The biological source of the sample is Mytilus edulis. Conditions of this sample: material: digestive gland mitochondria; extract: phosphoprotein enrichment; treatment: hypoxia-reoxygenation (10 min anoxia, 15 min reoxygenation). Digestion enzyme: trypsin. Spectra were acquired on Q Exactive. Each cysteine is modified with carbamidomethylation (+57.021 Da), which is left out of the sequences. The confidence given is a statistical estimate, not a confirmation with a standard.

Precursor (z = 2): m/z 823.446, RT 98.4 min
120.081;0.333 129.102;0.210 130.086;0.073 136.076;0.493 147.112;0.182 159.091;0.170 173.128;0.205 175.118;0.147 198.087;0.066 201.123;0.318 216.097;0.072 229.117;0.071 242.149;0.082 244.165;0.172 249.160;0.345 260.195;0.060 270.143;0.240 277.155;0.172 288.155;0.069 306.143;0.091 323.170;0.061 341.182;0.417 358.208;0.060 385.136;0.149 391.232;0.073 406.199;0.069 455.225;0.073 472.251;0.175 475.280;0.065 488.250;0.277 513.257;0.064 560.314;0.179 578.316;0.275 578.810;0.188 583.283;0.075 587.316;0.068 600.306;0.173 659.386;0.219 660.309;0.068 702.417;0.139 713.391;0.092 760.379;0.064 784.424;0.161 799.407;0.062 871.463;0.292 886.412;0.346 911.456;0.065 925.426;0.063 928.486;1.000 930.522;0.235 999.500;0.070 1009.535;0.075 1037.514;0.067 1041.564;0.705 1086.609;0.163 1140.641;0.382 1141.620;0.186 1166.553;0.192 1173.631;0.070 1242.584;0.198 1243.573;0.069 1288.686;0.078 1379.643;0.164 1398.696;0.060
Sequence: SLSAFVLGSAIQNNPK
ID confidence: secure
Modifications: none
Matched intensity: 55%
Cleavages seen: 13 of 15
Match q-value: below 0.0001
Protein's organism: Mytilus edulis
Observed mass: 1644.877 Da
Annotated peaks:
120.081: immonium F
129.102: y(1)-H2O
130.086: y(1)-NH3
147.112: y(1)
173.128: a(2)
198.087: GSA-H2O internal
201.123: b(2)
216.097: GSA internal
242.149: IQ internal
244.165: y(2)
270.143: b(3)-H2O
288.155: b(3)
306.143: SAF internal
341.182: b(4)-H2O
358.208: y(3)
455.225: y(4)-NH3
472.251: y(4)
488.250: b(5)-H2O
583.283: y(5)-NH3
587.316: b(6)-H2O
600.306: y(5)
713.391: y(6)
784.424: y(7)
871.463: y(8)
911.456: y(9)-NH3
928.486: y(9)
1041.564: y(10)
1140.641: y(11)
1288.686: b(13)
Likely co-fragmented peptide: IYEVLNNELHNELPEFHNSR, 3+, precursor 823.07. Ions: y(1) 175.118, b(2) 277.155, b(3) 406.199, y(7) 886.412, y(8) 999.500, y(10) 1242.584, y(11) 1379.643